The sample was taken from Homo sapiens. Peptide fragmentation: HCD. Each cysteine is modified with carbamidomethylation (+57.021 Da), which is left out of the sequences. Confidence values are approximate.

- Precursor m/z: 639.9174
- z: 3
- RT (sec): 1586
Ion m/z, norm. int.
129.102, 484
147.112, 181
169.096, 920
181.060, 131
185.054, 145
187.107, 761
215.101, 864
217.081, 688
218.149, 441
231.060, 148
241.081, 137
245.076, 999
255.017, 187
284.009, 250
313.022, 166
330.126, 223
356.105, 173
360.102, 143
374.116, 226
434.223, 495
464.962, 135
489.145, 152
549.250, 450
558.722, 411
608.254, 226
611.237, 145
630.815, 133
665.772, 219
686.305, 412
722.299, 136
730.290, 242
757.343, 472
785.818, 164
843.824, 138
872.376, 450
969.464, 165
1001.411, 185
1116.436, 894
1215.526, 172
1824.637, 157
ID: VDDEEDVDEDAHDSEAK, probability 99%
Mods: none
Share of listed intensity explained: 75%
Taxon: Homo sapiens
Precursor neutral mass: 1916.730 Da
Residues the ladder does not order: V1-D2, S14-E15
Peak identities:
ion	m/z
internal DE	245.08
y_10	1116.44
b_2	215.10
a_2	187.11
internal SE	217.08
y_4	434.22
y_1-H2O	129.10
y_7	757.34
y_5	549.25
y_8	872.38
y_2	218.15
y_6	686.31
y_10++	558.72
y_13++	730.29
internal DEE	374.12
y_11++	608.25
b_3	330.13
y_12++	665.77
y_9	1001.41
y_1	147.11
internal DEE-H2O	356.11
internal DDEE	489.15
internal DD	231.06
internal DDE	360.10